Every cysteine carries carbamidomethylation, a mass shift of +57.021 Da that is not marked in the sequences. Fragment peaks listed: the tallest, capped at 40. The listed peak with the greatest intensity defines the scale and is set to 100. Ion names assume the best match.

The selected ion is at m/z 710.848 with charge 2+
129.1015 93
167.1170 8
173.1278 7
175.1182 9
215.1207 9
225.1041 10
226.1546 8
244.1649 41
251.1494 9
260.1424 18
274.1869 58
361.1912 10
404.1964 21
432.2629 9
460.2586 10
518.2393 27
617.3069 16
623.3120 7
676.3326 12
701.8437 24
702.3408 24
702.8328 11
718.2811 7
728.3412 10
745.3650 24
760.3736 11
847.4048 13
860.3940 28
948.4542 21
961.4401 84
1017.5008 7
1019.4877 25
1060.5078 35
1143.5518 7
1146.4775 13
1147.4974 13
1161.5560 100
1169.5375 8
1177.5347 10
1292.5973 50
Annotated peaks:
129.1015: y1-H2O
226.1546: y2-H2O
244.1649: y2
260.1424: b2
361.1912: b3
404.1964: y3
432.2629: a4
460.2586: b4
518.2393: y4
617.3069: y5
676.3326: b6
701.8437: precursor-H2O²⁺
702.3408: precursor-NH3²⁺
728.3412: y6-NH3
745.3650: y6
860.3940: y7
961.4401: y8
1017.5008: b9
1060.5078: y9
1143.5518: y10-H2O
1161.5560: y10
1177.5347: b10
1292.5973: y11
Call: KMTVTDQVNCPK - 0.99
Mods: only the fixed ones
Molecular formula: C58H101N17O20S2
Monoisotopic mass: 1419.6850 Da
Intensity explained: 74%
Organism: Homo sapiens
Order not shown by the fragments: P11-K12
Further peaks fit a co-eluting peptide: GNTQATSHSFDVR (2+, m/z 710.33): y1 175.1182, y2 274.1869, y5 623.3120, y6 760.3736, y7 847.4048, y8 948.4542, y9 1019.4877, b11 1146.4775

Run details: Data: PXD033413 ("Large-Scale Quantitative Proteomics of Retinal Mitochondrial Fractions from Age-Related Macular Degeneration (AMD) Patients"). The sample is from Homo sapiens. Sample details: material: retinal pigment epithelium, organelle-enriched fraction; clinical group: early AMD (Minnesota Grading System stage 2). The digest was prepared with trypsin. Note that the instrument was Orbitrap Fusion Lumos.